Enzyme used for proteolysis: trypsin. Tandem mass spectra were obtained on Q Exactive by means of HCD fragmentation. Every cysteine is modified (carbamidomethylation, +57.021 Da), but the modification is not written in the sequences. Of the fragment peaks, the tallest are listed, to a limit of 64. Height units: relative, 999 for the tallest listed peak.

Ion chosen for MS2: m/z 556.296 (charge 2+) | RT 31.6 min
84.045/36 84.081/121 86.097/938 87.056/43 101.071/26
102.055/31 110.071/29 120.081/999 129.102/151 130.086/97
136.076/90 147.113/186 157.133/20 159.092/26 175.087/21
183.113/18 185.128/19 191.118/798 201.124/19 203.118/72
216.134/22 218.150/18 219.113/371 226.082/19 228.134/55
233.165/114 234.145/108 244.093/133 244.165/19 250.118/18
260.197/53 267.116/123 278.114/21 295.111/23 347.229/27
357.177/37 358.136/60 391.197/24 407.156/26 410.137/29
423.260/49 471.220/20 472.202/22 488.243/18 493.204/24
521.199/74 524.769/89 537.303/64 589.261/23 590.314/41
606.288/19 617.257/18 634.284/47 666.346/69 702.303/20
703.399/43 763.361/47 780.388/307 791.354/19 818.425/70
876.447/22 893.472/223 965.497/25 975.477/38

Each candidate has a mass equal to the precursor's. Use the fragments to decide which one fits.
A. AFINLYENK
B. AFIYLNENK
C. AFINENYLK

Final answer: C, AFINENYLK.

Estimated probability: 99%
Peak assignments: 84.045 Imm-E-H2O, 84.081 Imm-K-NH3, 86.097 Imm-L/I, 87.056 Imm-N, 102.055 Imm-E, 120.081 Imm-F, 129.102 y1-H2O, 130.086 y1-NH3, 136.076 Imm-Y, 147.113 y1, 191.118 a2, 219.113 b2, 226.082 internal NE-H2O, 228.134 internal IN, 244.093 internal NE, 250.118 internal NY-CO, 260.197 y2, 278.114 internal NY, 357.177 internal INE, 358.136 internal NEN, 391.197 internal NYL, 407.156 internal ENY, 423.260 y3, 471.220 internal INEN, 521.199 internal NENY, 537.303 y4, 666.346 y5, 763.361 y6-NH3, 780.388 y6, 876.447 y7-NH3, 893.472 y7